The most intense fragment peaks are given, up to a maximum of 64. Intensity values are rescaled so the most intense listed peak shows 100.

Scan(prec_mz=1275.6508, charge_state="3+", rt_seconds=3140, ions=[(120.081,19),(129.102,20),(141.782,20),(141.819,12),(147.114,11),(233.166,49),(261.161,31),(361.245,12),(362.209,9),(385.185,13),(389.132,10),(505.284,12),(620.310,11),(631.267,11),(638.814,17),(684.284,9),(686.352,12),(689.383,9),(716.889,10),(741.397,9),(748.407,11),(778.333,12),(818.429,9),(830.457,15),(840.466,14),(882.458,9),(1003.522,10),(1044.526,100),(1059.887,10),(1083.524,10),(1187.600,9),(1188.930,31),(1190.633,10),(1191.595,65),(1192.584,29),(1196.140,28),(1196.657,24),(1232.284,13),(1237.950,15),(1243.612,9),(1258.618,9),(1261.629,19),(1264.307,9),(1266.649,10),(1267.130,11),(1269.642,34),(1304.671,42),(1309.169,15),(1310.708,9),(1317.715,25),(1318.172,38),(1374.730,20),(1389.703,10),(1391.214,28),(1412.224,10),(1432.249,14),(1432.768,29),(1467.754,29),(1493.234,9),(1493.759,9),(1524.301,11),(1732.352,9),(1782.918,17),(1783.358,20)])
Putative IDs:
1) IFTGDDELADELDSRFLIDINKLFPEEQAETLK (tentative)
2) IFTGDDELADELDSRFLIDINKLFPEEQAETIK (tentative)
Fragment ions (best match):
ion	m/z
imm(F)	120.081
y1-H2O+	129.102
y1+	147.114
a2+	233.166
b2+	261.161
y3+	361.245
b3+	362.209
internal TGDD	389.132
b6-H2O+	631.267
internal PEEQAE	684.284
y6+	689.383
y12++	716.889
b7+	778.333
y7+	818.429
y14++	830.457
y9+	1044.526
b19++	1083.524
y31+++	1188.930
y10+	1191.595
y20++	1196.140
y32+++	1237.950
parent-H2O+++	1269.642
y11+	1304.671
b23-NH3++	1309.169
y23++	1374.730
b24++	1391.214
y24++	1432.249
y12+	1432.768
y25++	1467.754
y26++	1524.301
y30++	1732.352
y31++	1782.918
b31++	1783.358

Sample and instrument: Species listed for the study: Nitratidesulfovibrio vulgaris str. Hildenborough and Methanococcus maripaludis S2. Conditions of this sample: treatment: monoculture; material: whole cells; medium: CCMA medium, anaerobic, 37 °C; time: stationary phase. The proteins were cleaved with trypsin. Fragment spectra were generated by HCD and measured on Orbitrap Exploris 480.